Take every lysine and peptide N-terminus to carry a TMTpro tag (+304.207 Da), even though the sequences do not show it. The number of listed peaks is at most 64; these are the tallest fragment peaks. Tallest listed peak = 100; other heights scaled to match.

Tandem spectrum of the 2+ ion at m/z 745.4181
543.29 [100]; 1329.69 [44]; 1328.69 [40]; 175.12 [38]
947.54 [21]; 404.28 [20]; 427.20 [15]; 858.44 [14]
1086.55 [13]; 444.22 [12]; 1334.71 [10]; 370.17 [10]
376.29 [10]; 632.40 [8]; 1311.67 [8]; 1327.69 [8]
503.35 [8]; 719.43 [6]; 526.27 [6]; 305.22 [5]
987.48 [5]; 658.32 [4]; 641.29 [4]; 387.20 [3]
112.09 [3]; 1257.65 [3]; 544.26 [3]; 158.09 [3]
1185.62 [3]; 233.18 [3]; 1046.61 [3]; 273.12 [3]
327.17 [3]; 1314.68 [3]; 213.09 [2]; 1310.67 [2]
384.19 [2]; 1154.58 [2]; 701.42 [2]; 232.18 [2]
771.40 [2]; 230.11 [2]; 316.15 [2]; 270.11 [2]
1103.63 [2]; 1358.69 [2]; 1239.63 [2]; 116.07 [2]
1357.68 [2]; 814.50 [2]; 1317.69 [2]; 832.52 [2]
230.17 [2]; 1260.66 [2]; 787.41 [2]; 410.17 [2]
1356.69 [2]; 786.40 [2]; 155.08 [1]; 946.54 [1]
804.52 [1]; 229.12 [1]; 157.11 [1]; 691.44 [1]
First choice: VVESLDVGPDR (99%)
Modified residues: only the fixed ones | Chemical formula: C58[13C]7H109N15[15N]2O22 | Intensity explained: 68% | Backbone bonds with an ion: 9 of 10 | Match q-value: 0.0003 | Taxon: Mus musculus | Order not shown by the fragments: P9-D10
Fragment matches: immonium R-NH3 = 112.09 | GP internal = 155.08 | y1-H2O = 157.11 | y1-NH3 = 158.09 | y1 = 175.12 | PD internal = 213.09 | VE internal = 229.12 | GPD internal = 270.11 | y2-NH3 = 273.12 | cleaved tag = 305.22 | VES internal = 316.15 | y3-NH3 = 370.17 | a1 = 376.29 | y3 = 387.20 | b1 = 404.28 | y4-NH3 = 427.20 | y4 = 444.22 | b2 = 503.35 | y5-NH3 = 526.27 | y5 = 543.29 | b3 = 632.40 | y6-NH3 = 641.29 | y6 = 658.32 | a4 = 691.44 | b4-H2O = 701.42 | b4 = 719.43 | y7 = 771.40 | a5 = 804.52 | b5-H2O = 814.50 | b5 = 832.52 | y8 = 858.44 | b6 = 947.54 | y9 = 987.48 | b7 = 1046.61 | y10 = 1086.55 | b8 = 1103.63

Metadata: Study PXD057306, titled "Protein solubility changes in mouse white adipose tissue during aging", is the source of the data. The origin of the sample is Mus musculus. Digest: trypsin. The instrument in this experiment was Q Exactive HF; ions were fragmented by HCD.